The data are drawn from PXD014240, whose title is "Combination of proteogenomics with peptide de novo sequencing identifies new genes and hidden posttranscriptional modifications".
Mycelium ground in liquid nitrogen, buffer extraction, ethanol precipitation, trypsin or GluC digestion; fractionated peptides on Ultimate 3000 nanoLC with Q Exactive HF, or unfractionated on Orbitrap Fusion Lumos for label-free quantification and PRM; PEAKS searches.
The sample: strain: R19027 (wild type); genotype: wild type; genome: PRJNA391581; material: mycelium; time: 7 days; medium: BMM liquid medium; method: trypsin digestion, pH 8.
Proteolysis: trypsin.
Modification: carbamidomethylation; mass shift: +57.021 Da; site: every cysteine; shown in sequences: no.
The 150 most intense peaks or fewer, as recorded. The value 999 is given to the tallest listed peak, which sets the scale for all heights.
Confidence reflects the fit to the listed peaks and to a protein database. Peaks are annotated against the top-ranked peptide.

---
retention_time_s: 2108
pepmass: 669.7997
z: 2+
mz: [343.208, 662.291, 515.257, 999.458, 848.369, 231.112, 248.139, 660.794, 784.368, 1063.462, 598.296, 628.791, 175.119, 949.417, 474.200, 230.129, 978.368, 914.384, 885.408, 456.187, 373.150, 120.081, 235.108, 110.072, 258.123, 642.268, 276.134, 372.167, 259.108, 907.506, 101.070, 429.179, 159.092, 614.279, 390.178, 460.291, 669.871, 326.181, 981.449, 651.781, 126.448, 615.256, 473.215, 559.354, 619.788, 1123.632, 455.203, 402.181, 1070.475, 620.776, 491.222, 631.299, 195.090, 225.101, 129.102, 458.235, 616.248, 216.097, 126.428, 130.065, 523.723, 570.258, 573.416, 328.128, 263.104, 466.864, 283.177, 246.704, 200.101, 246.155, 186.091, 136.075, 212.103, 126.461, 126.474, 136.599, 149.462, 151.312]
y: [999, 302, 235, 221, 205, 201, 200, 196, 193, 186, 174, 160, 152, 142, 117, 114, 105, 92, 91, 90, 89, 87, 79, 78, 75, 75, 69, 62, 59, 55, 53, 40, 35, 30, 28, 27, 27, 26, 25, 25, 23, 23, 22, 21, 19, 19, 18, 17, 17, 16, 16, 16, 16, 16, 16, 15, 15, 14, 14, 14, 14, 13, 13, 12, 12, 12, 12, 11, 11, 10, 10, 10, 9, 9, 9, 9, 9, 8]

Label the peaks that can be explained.
y1 +R = 175.119; y2 +A = 246.155; y3 +P = 343.208; y4 +D = 458.235; y5 +G = 515.257; y6 +M(+15.99) = 662.291; y7 +W = 848.369; y8 +T = 949.417; y9 +N = 1063.462; b2 +QF = 276.134; b3 +N = 390.178; b4 +T = 491.222; y3-NH3 = 326.181; y6-CH4SO = 598.296; y7-CH4SO = 784.368; y9-CH4SO = 999.458; y9-NH3^2 = 523.723; b2-H2O = 258.123; b2-NH3 = 259.108; b3-H2O = 372.167; b3-NH3 = 373.150; b4-H2O = 473.215; b4-NH3 = 474.200; b8-H2O = 978.368; a1 = 101.070; a2 = 248.139; parent-H2O^2 = 660.794; internal NT = 216.097; immonium F = 120.081; immonium W = 159.092

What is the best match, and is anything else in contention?
1. QFNTWM(+15.99)GDPAR [99%]

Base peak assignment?
m/z 343.208: y3, the last 3 residues (PAR), charge 1+.

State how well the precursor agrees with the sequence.
By calculation the m/z is 669.7984, which means an error of +1.9 ppm.